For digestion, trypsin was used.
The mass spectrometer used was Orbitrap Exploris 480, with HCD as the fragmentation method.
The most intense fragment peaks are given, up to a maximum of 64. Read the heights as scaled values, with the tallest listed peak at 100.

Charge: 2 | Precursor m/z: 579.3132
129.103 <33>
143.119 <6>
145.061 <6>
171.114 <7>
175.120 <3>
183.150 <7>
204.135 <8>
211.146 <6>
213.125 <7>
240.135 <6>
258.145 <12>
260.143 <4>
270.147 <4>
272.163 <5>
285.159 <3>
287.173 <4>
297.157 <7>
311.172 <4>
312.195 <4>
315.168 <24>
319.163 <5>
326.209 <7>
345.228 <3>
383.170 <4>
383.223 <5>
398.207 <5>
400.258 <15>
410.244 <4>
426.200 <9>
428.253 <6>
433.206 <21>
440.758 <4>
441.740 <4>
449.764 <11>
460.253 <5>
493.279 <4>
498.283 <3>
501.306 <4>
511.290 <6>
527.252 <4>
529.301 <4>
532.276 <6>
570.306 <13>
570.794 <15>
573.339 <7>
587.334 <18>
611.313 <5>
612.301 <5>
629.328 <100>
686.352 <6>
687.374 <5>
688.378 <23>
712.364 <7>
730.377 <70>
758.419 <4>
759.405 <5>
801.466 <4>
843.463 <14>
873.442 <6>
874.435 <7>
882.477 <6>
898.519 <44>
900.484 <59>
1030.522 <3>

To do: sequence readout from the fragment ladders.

Neutral precursor mass: 1156.612 Da, from m/z 579.3132 at charge 2+.

The y ions, taken from the C-terminus, build up from water plus a proton (19.018):
y2 204.135: +185.117 = maybe G + K; order not shown
y3 319.163: +115.028 = D
y4 433.206: +114.043 = N
y5 532.276: +99.070 = V
y6 629.328: +97.052 = P
y7 730.377: +101.049 = T
y8 843.463: +113.086 = L/I
y9 900.484: +57.021 = G
The last y ion falls 257.14 short of MH+, which corresponds to maybe A + W, or E + K, or R + T; order not shown

The b ions, taken from the N-terminus, build up from a proton (1.007):
b2 145.061: +144.054 = maybe G + S; order not shown
b3 258.145: +113.084 = L/I
b4 315.168: +57.023 = G
b5 428.253: +113.085 = L/I
b6 529.301: +101.048 = T

These singly charged ions give only part of the sequence: (144.054 Da)LGLTPVND(185.117 Da). L is written for L/I.

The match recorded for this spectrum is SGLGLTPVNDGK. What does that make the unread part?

SG weighs 144.053, for the gap of 144.054.
GK weighs 185.116, for the gap of 185.117.
Calculated mass 1156.609 Da; observed 1156.612 Da.

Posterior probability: 0.99
Assigned peaks: 129.103 [y1-H2O+] | 143.119 [internal-GL-CO] | 145.061 [b2+] | 171.114 [internal-GL] | 204.135 [y2+] | 240.135 [b3-H2O+] | 258.145 [b3+] | 272.163 [internal-GLT] | 287.173 [a4+] | 297.157 [b4-H2O+] | 311.172 [internal-PVN] | 312.195 [internal-LTP] | 315.168 [b4+] | 319.163 [y3+] | 400.258 [a5+] | 410.244 [b5-H2O+] | 426.200 [internal-PVND] | 428.253 [b5+] | 433.206 [y4+] | 441.740 [y9-H2O++] | 498.283 [y10-H2O++] | 501.306 [a6+] | 511.290 [b6-H2O+] | 529.301 [b6+] | 532.276 [y5+] | 570.306 [prec-H2O++] | 611.313 [y6-H2O+] | 612.301 [y6-NH3+] | 629.328 [y6+] | 712.364 [y7-H2O+] | 730.377 [y7+] | 843.463 [y8+] | 882.477 [y9-H2O+] | 900.484 [y9+]